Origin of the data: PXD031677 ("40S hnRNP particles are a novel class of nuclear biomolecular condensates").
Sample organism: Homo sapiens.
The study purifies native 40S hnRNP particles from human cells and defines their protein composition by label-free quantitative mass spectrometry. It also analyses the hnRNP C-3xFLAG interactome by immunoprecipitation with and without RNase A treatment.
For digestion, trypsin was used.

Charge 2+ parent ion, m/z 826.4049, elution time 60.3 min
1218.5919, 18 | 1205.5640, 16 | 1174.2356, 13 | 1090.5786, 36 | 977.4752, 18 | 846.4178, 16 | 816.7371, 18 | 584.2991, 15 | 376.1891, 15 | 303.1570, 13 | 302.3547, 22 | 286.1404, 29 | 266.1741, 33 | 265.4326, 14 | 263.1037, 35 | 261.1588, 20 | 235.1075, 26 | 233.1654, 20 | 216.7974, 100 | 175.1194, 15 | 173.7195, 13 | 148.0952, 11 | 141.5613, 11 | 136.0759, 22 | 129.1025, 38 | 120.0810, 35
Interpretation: DFLADLMDNSELIR, probability 0.90
PTMs: none
Molecular formula: C71H114N18O25S
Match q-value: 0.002
Neutral mass: 1650.795 Da
Peptide ends: one end was not made by the enzyme
Residues the ladder does not order: D1-F2, A4-L6, M7-I13
Ion assignments:
120.0810	imm. F
175.1194	y1
235.1075	a2
263.1037	b2
376.1891	b3
977.4752	y8